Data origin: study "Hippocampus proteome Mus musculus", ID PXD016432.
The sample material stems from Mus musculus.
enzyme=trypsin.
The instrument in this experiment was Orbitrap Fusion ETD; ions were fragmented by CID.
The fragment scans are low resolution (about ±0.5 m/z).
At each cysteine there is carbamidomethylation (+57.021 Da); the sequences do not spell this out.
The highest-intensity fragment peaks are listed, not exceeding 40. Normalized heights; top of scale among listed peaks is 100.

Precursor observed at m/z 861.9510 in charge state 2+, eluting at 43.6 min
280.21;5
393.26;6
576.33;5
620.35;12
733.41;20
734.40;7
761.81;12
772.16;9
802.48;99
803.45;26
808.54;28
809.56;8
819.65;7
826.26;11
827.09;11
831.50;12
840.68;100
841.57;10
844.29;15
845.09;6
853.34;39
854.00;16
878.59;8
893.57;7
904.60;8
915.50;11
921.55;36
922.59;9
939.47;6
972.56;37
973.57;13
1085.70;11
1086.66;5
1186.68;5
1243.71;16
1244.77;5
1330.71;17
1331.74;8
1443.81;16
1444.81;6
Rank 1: [Carbamyl]-HVLSGTLGIPEHTYR [0.80] / another sequence or form [0.20]
Measured neutral mass: 1721.887 Da
Peak assignments: y4 576.33; y6 802.48; y7 915.50; y8 972.56; y9 1085.70; y10 1186.68; y11 1243.71; y12 1330.71; y13 1443.81; y14 2+ 772.16; b2 280.21; b3 393.26; b8 808.54; b9 921.55; b6-H2O 620.35; b7-H2O 733.41; b9-NH3 904.60; a9 893.57; parent-H2O 2+ 853.34; b7-H2O 13C 734.40; y6 13C 803.45; b8 13C 809.56; b9 13C 922.59; y8 13C 973.57; y9 13C 1086.66; y11 13C 1244.77; y12 13C 1331.74; y13 13C 1444.81